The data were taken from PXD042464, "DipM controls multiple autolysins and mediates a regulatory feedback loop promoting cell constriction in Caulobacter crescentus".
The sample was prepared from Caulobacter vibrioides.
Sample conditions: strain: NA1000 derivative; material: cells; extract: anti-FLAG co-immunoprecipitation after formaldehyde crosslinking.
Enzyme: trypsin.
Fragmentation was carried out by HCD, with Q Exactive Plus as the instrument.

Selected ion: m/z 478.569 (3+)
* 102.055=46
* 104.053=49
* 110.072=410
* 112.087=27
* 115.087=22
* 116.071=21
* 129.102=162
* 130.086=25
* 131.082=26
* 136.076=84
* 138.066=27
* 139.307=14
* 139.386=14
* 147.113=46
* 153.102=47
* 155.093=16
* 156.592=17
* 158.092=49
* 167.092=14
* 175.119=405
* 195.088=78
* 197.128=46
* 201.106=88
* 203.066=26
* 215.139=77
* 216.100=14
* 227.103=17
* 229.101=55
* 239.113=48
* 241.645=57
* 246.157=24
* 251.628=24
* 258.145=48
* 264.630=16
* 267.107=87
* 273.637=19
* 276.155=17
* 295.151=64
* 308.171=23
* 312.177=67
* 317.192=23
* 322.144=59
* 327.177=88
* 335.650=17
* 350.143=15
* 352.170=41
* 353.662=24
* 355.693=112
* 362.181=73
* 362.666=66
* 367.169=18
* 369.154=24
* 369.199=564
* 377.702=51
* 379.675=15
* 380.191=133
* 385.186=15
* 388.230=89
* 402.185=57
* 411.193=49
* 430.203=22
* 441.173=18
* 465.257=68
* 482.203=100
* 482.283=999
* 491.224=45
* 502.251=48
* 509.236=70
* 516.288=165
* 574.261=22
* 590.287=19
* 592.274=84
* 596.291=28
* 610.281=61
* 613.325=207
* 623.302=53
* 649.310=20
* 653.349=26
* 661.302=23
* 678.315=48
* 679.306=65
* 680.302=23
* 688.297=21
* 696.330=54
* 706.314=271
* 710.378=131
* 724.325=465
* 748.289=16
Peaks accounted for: 175.12 y1+ +R, 312.18 y2+ +H, 156.59 y2++, 369.20 y3+ +G, 482.28 y4+ +L, 241.65 y4++, 613.33 y5+ +M, 710.38 y6+ +P, 355.69 y6++, 596.29 y10++, 380.19 b3+ +ELH, 509.24 b4+ +E, 610.28 b5+ +T, 724.33 b6+ +N, 362.67 b6++, 411.19 b7++ +P, 158.09 y1-NH3+, 295.15 y2-NH3+, 352.17 y3-NH3+, 465.26 y4-NH3+, 362.18 b3-H2O+, 491.22 b4-H2O+, 592.27 b5-H2O+, 706.31 b6-H2O+, 353.66 b6-H2O++, 402.19 b7-H2O++, 102.06 a1+, 215.14 a2+, 696.33 a6+, 167.09 int GH-CO, 195.09 int GH, 201.11 int PM-CO, 216.10 int TN, 229.10 int PM, 239.11 int HE-CO, 267.11 int HE, 308.17 int LGH, 482.20 int HETN, 104.05 imm. M, 110.07 imm. H, 112.09 imm. R-NH3
Proposed peptides:
1) ELHETNPMLGHR (99%)
Mods: none
Elemental formula: C60H96N20O19S
Share of listed intensity explained: 76%
Bonds covered: 10 of 11
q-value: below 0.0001
From protein: Pyruvate, phosphate dikinase (CCNA_01538, A0A0H3C7L8)
Organism: Caulobacter vibrioides